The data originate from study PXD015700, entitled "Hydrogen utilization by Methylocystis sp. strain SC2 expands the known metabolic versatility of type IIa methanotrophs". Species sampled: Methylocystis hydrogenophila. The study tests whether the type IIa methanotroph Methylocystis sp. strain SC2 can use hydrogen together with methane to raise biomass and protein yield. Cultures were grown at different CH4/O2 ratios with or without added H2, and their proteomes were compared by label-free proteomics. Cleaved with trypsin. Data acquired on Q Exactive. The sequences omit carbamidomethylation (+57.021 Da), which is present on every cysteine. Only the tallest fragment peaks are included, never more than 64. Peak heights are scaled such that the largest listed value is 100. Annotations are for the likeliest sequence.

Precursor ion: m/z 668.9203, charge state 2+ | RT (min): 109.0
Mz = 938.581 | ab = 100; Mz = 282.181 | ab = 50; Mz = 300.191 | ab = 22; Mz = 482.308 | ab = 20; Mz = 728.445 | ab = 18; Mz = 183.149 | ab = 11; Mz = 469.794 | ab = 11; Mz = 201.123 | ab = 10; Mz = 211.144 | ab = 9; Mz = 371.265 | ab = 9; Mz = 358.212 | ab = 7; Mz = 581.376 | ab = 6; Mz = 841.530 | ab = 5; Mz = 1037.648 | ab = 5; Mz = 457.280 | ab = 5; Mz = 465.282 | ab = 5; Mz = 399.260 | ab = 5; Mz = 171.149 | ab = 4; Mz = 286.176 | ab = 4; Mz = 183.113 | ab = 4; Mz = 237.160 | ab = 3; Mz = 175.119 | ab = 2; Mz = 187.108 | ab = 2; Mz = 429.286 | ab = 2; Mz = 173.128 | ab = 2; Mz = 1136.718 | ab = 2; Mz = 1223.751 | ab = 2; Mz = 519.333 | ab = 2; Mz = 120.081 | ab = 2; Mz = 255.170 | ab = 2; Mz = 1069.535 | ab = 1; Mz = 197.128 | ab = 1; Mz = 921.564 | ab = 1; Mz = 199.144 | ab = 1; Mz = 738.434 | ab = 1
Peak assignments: 175.119 = y1, 482.308 = y4, 581.376 = y5, 728.445 = y6, 841.530 = y7, 938.581 = y8, 469.794 = y8²⁺, 1037.648 = y9, 519.333 = y9²⁺, 1136.718 = y10, 1223.751 = y11, 201.123 = b2, 300.191 = b3, 399.260 = b4, 465.282 = y4-NH3, 183.113 = b2-H2O, 282.181 = b3-H2O, 173.128 = a2, 371.265 = a4, 171.149 = int VV-CO, 183.149 = int PI-CO, 187.108 = int SV, 197.128 = int VP, 199.144 = int VV, 211.144 = int PI, 286.176 = int SVV, 358.212 = int PIF, 457.280 = int VPIF, 120.081 = imm(F)
Match: ISVVPIFVPPLR
Probability: 99%
Alternative assignments: none
Modifications: none
Chemical formula: C66H109N15O14
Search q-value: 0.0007
Stretches of unproven order: P9-L11